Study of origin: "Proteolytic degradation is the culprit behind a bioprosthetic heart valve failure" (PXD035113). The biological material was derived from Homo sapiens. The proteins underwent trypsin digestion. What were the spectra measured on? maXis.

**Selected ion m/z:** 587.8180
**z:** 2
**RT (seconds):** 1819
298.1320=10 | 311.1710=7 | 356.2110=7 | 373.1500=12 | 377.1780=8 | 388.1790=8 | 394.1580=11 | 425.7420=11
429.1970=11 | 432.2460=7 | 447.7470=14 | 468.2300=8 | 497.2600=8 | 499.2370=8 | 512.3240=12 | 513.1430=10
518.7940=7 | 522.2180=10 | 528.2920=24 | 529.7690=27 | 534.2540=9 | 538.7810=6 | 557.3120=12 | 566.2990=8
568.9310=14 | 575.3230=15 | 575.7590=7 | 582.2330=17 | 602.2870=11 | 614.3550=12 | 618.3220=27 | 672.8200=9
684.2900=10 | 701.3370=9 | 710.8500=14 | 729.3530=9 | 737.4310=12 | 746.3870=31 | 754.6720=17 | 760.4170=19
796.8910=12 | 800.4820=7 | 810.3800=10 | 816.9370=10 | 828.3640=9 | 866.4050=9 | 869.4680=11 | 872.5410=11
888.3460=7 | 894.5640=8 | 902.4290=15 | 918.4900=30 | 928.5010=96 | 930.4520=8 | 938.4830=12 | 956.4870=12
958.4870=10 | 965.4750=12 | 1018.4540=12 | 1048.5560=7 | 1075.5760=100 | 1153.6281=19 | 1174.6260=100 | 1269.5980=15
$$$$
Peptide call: VFS(-18.01)LQWGEVK (90%)
Modifications: dehydration on S3
Molecular formula: C57H83N13O14
Theoretical neutral mass: 1173.6182 Da
Mass error: +2.7 ppm
Cleavages seen: 5 of 9
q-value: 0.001
Source protein: Complement factor I (CFI, P05156)
Residues: 481-490
Precursor neutral mass: 1173.621 Da
Fragment matches:
1075.5760	y_9
1174.6260	parent
928.5010	y_8
746.3870	y_6
529.7690	y_9-NH3^2+
618.3220	y_5
373.1500	internal WGE
557.3120	b_5
729.3530	y_6-NH3
311.1710	internal S(-18.01)LQ
432.2460	y_4